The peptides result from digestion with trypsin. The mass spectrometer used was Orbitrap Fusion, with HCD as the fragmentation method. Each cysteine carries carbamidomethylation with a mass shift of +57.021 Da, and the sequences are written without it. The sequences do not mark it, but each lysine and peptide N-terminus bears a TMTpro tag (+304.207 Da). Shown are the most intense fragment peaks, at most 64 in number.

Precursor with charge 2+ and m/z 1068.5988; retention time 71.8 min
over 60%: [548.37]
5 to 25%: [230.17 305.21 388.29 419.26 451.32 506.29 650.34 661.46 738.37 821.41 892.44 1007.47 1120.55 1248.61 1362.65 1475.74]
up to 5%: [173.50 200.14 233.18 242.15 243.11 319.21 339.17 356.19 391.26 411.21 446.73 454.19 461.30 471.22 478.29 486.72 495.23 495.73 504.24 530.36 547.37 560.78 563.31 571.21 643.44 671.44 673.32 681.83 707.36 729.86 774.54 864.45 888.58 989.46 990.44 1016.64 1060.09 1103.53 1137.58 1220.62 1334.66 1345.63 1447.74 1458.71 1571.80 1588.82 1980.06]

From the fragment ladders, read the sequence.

Precursor record: m/z 1068.5988 | charge 2+ | neutral mass 2135.183 Da.

y ions: C-terminus first, starting mass water plus a proton (19.018):
y1 451.32: +432.30 = K(+304.21)
y2 548.37: +97.05 = P
y3 661.46: +113.09 = L/I
y4 774.54: +113.08 = L/I
y5 888.58: +114.04 = N
y6 1016.64: +128.06 = Q
How far from the last y ion to MH+? 1119.55 = a gap (residues unknown)

b fragments, read from the N-terminus, starting with one proton (1.007):
b1 419.26: +418.25 = N with the terminal +304.21
b2 506.29: +87.03 = S
b3 563.31: +57.02 = G
b4 650.34: +87.03 = S
b5 707.36: +57.02 = G
b6 821.41: +114.05 = N
b7 892.44: +71.03 = A
b8 1007.47: +115.03 = D
b9 1120.55: +113.08 = L/I
b10 1248.61: +128.06 = Q
b11 1362.65: +114.04 = N
b12 1475.74: +113.09 = L/I
b13 1588.82: +113.08 = L/I
Delta (MH+ - H2O - last b): 529.36 = a gap that may be K(+304.21) + P (this step gives no order)

Peptide match NSGSGNADLQNLLPK; calc. mass 2135.183 Da. Telling L from I takes more than these masses.

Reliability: near certain
Peak annotations: 242.15: internal LQ | 243.11: internal QN | 305.21: tag ion | 356.19: internal LQN | 391.26: a1 | 419.26: b1 | 451.32: y1 | 471.22: internal DLQN | 478.29: a2 | 506.29: b2 | 530.36: y2-H2O | 548.37: y2 | 563.31: b3 | 643.44: y3-H2O | 650.34: b4 | 661.46: y3 | 707.36: b5 | 774.54: y4 | 821.41: b6 | 864.45: a7 | 888.58: y5 | 892.44: b7 | 989.46: b8-H2O | 990.44: b8-NH3 | 1007.47: b8 | 1016.64: y6 | 1060.09: prec-NH3++ | 1103.53: b9-NH3 | 1120.55: b9 | 1220.62: a10 | 1248.61: b10 | 1334.66: a11 | 1345.63: b11-NH3 | 1362.65: b11 | 1447.74: a12 | 1458.71: b12-NH3 | 1475.74: b12 | 1571.80: b13-NH3 | 1588.82: b13